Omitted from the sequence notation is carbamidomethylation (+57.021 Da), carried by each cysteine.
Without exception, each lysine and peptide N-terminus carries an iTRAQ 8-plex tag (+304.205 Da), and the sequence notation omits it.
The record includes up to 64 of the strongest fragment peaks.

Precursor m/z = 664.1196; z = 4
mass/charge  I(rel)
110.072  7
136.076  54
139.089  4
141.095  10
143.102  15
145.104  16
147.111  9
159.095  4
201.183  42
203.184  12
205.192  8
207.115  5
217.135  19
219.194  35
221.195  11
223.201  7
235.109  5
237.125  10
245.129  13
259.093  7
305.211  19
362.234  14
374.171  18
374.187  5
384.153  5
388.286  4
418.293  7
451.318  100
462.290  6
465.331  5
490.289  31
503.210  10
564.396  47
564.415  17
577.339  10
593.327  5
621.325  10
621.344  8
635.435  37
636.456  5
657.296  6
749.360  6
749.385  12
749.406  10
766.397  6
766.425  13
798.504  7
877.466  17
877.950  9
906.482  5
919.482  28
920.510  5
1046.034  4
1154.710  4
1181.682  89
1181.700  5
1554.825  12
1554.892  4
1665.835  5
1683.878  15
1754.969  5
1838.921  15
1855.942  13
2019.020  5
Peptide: GQMQKPFEEATYALK (prob. 0.99)
Monoisotopic mass: 2652.4713 Da
Explained intensity: 52%
Bonds covered: 12 of 14
Residues whose order the peaks leave open: P6-E8
Assignments: 451.318 -> y1; 564.396 -> y2; 635.435 -> y3; 798.504 -> y4; 362.234 -> b1; 490.289 -> b2; 621.325 -> b3; 749.385 -> b4; 1181.700 -> b5; 1554.825 -> b8; 1683.878 -> b9; 1754.969 -> b10; 877.950 -> b10++; 1855.942 -> b11; 2019.020 -> b12; 1838.921 -> b11-NH3; 919.482 -> b11-H2O++; 462.290 -> a2; 593.327 -> a3; 245.129 -> int(PF); 259.093 -> int(EE); 374.171 -> int(PFE); 503.210 -> int(PFEE); 136.076 -> Y immonium; 305.211 -> tag ion

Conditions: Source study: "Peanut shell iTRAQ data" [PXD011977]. Sample: Arachis hypogaea. Experimental condition: run type: fraction series; material: shell; extract: high-pH reversed-phase peptide fraction; itraq channels: mixed treatment conditions. Digestion of the proteins employed trypsin. Instrument used: TripleTOF 5600.